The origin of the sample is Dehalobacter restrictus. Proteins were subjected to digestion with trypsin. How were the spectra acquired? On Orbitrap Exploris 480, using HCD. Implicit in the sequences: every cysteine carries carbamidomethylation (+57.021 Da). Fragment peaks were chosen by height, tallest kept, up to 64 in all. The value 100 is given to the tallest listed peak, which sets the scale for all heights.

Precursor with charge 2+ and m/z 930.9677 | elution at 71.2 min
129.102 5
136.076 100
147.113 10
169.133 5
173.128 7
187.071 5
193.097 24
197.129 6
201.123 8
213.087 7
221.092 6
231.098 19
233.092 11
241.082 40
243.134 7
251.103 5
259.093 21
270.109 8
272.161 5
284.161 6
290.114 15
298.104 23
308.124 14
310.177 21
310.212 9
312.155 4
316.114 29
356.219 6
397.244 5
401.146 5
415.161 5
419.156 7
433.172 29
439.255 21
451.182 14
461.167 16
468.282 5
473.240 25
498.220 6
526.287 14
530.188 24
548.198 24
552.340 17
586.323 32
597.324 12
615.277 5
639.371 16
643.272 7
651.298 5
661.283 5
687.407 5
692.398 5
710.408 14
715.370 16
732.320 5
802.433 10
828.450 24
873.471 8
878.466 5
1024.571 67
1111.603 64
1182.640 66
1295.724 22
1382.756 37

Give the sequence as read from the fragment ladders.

Precursor neutral mass is 1859.921 Da (m/z 930.9677, charge state 2+).

y ladder (C-terminus first), start = water + proton (19.018):
y1 147.113: +128.095 = K
y2 310.177: +163.064 = Y
y3 473.240: +163.063 = Y
y4 586.323: +113.083 = L/I
y5 715.370: +129.047 = E
y6 828.450: +113.080 = L/I
y8 1024.571: +196.121 = a gap that could be P + V
y9 1111.603: +87.032 = S
y10 1182.640: +71.037 = A
y11 1295.724: +113.084 = L/I
y12 1382.756: +87.032 = S
Delta mass, final y ion to intact peptide (MH+): 478.17 = an open gap

Reading from the N-terminal end, the b series starts at a proton (1.007):
b2 259.093: +258.086 = maybe E + E
b3 316.114: +57.021 = G

The complement of y 1382.756 lies 163.07 from b 316.114: Y

Combined: <gap 258.086>GYSLAS<gap 196.121>LELYYK. These steps give only the mass of each gap. Read L as L or I.

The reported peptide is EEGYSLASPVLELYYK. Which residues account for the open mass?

EE weighs 258.085, for the gap of 258.086.
PV weighs 196.121, for the gap of 196.121.
The whole peptide comes to 1859.919 Da, against 1859.921 measured.

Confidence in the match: secure, 99%
Matched peaks: y(1) +K 147.113, y(2) +Y 310.177, y(3) +Y 473.240, y(4) +L 586.323, y(5) +E 715.370, y(6) +L 828.450, y(8) +PV 1024.571, y(9) +S 1111.603, y(10) +A 1182.640, y(11) +L 1295.724, y(12) +S 1382.756, b(2) +EE 259.093, b(3) +G 316.114, y(1)-18 129.102, b(2)-18 241.082, b(3)-18 298.104, b(4)-18 461.167, b(5)-18 548.198, b(6)-18 661.283, b(7)-18 732.320, a(2) 231.098, internal PV-28 169.133, internal SL-28 173.128, internal EG 187.071, internal GY-28 193.097, internal PV 197.129, internal SL 201.123, internal GY 221.092, internal YS-18 233.092, internal LE 243.134, internal YS 251.103, internal SLA 272.161, internal SPV 284.161, internal GYS-18 290.114, internal GYS 308.124, internal PVL 310.212, internal LEL 356.219, internal SPVL 397.244, internal PVLE 439.255, internal PVLEL 552.340, Imm-Y 136.076